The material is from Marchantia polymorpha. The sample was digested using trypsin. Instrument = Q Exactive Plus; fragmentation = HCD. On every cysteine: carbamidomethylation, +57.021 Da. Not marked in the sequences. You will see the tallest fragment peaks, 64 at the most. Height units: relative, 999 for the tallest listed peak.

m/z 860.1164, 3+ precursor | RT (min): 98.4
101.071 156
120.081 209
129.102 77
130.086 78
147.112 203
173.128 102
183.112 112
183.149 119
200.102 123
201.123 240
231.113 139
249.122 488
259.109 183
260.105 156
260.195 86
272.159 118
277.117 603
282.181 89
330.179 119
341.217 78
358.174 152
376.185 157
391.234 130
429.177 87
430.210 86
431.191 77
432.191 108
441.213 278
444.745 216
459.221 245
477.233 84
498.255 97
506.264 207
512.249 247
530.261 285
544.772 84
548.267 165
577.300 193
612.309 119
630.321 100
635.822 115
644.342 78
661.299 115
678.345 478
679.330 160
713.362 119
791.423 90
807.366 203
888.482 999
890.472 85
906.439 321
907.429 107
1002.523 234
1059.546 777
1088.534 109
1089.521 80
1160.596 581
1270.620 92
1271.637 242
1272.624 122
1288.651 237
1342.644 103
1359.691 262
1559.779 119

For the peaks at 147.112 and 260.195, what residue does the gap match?
The interval measures 113.083 and matches leucine or isoleucine (L/I), residue mass 113.084.

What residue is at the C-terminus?
It is lysine (K).

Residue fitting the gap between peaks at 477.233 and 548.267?
That is a gap of 71.034, so it matches alanine (A) (residue mass 71.037).

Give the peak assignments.
147.112: y1+; 260.195: y2+; 391.234: y3+; 506.264: y4+; 577.300: y5+; 678.345: y6+; 791.423: y7+; 888.482: y8+; 444.745: y8++; 1002.523: y9+; 1059.546: y10+; 1160.596: y11+; 1288.651: y12+; 1359.691: y13+; 277.117: b2+; 376.185: b3+; 477.233: b4+; 548.267: b5+; 807.366: b7+; 906.439: b8+; 129.102: y1-H2O+; 130.086: y1-NH3+; 1271.637: y12-NH3+; 635.822: y12-H2O++; 259.109: b2-H2O+; 358.174: b3-H2O+; 459.221: b4-H2O+; 530.261: b5-H2O+; 661.299: b6-H2O+; 1088.534: b10-H2O+; 1089.521: b10-NH3+; 249.122: a2+; 173.128: VT-CO internal; 183.112: VT-H2O internal; 200.102: AQ internal; 201.123: VT internal; 260.105: MQ internal; 272.159: VTA internal; 341.217: QVI internal; 430.210: AMQV internal; 431.191: ADML internal; 432.191: TAMQ internal; 498.255: PITAD internal; 101.071: imm(Q); 120.081: imm(F)

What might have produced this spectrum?
EFVTAMQVISLAQTGNPITADMLK (99%)

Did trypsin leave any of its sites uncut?
No site was missed.

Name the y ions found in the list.
y1, y2, y3, y4, y5, y6, y7, y8, y9, y10, y11, y12 and y13.